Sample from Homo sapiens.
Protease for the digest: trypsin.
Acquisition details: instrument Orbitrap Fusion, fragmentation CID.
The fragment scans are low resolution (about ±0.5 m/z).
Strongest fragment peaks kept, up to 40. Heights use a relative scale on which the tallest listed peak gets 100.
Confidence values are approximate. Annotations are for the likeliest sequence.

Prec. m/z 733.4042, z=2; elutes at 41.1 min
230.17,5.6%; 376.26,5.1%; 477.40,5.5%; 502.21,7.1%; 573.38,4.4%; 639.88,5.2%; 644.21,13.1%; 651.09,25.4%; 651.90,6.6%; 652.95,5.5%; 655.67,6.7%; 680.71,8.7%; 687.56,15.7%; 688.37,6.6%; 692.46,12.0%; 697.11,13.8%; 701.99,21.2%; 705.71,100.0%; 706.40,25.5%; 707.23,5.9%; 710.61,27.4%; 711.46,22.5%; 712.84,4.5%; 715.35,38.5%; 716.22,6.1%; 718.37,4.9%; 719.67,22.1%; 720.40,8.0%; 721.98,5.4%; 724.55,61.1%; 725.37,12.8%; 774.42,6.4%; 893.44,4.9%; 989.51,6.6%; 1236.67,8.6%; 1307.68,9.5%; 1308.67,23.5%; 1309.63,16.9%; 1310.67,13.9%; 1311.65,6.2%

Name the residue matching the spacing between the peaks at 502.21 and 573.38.
Subtraction gives 71.17, which matches the residue mass of alanine (A) (71.04).

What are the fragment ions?
376.26: y1 +K(+229.16)
477.40: y2 +T
692.46: y5 +GSA
893.44: y7 +NS
502.21: b3 +(+229.16)-GSQ
573.38: b4 +A
687.56: b5 +N
774.42: b6 +S
989.51: b9 +GSA
724.55: precursor-H2O^2
688.37: b5 M+1

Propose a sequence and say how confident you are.
(+229.16)-GSQANSGSATK(+229.16)
Confidence: very high

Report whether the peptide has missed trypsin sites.
None.

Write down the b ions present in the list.
b3, b4, b5, b6 and b9.

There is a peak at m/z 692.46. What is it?
m/z 692.46 is identified as y5, representing the last 5 residues (GSATK), charge 1+.